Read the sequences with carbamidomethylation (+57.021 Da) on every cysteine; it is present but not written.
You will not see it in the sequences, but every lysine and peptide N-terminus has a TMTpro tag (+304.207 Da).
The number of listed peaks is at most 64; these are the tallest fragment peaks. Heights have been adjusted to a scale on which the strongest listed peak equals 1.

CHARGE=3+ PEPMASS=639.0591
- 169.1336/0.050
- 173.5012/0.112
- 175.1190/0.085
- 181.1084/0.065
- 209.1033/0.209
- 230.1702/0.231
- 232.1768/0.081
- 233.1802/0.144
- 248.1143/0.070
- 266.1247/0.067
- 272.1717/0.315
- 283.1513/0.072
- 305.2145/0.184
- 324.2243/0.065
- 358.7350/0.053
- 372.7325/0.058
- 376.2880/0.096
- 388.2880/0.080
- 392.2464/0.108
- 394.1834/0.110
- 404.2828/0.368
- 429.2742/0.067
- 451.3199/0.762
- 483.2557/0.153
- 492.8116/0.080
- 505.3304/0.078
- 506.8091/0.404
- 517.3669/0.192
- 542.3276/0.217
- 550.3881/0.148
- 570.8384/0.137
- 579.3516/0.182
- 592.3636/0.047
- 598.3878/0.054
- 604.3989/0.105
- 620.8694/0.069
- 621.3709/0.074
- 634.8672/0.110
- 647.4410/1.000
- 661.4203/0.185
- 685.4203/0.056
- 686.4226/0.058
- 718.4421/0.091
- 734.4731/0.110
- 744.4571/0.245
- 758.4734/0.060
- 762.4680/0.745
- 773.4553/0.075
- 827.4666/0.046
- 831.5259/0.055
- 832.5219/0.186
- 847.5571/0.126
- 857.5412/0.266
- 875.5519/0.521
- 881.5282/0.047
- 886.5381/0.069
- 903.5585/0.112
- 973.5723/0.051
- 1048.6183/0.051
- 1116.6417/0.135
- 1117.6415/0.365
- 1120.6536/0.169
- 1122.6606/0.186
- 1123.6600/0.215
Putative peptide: VLSGTIHAGQPVK (prob. 99%)
PTMs: only the fixed ones; Molecular formula: C74[13C]14H149N19[15N]4O23; Intensity explained: 68%; Bonds covered: 12 of 12; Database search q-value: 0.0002; From protein: 116 kDa U5 small nuclear ribonucleoprotein component (Eftud2, F1LM66); Protein positions: 493-505; Neutral mass: 1914.155 Da
Fragment ions: y3 647.44, y1 451.32, b5 762.47, b6 875.55, b7^2+ 506.81, b1 404.28, b6-H2O 857.54, b5-H2O 744.46, b8^2+ 542.33, b9-H2O isotope 1123.66, HA internal 209.10, b2 517.37, b9-H2O 1122.66, y5 832.52, b4 661.42, intact tag 305.21, y2 550.39, b9^2+ 570.84, a6 847.56, y6 903.56, a5 734.47, HAGQ internal 394.18, b10^2+ 634.87, b3 604.40, a1 376.29, y6-NH3 886.54, HAG internal 266.12, y3^2+ 324.22, HA-CO internal 181.11, y4-NH3 758.47

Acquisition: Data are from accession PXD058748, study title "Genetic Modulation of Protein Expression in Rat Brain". The biological source of the sample is Rattus norvegicus. Recorded for this sample: material: whole brain. Digestion: trypsin. How were the spectra acquired? On Orbitrap Fusion, using HCD.